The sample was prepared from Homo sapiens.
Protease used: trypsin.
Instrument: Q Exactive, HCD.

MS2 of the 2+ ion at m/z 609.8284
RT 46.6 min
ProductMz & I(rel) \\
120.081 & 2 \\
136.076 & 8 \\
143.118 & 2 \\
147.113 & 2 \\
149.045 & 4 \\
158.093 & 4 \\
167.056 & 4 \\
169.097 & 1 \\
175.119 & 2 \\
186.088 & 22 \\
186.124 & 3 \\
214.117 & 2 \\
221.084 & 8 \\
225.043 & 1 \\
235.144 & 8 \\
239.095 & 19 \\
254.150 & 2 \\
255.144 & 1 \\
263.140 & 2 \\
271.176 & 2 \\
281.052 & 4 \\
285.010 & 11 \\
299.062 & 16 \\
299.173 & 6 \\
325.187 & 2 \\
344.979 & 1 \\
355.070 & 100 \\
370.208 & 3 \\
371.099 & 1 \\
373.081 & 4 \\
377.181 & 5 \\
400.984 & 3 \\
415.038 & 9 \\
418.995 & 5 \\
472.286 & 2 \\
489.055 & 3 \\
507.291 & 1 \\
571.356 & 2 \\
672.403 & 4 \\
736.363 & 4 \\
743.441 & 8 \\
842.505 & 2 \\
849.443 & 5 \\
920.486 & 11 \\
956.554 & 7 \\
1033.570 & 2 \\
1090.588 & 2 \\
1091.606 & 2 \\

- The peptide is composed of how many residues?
  The peptide has 11 residues.

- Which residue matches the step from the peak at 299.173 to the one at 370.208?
  The gap is 71.035, which matches alanine (A), residue mass 71.037.

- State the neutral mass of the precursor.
  1217.642 Da [(m/z − 1.00728) × 2].

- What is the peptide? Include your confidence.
  #1 [+57.0215]-AGIALNDNFVK (confidence 85%)
#2 something else (confidence 15%)

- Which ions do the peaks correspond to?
  147.113 [y1]; 507.291 [y4]; 736.363 [y6]; 849.443 [y7]; 920.486 [y8]; 1033.570 [y9]; 1090.588 [y10]; 186.088 [b2]; 299.173 [b3]; 370.208 [b4]; 158.093 [a2]; 271.176 [a3]; 120.081 [immonium F]

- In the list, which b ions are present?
  b2, b3 and b4.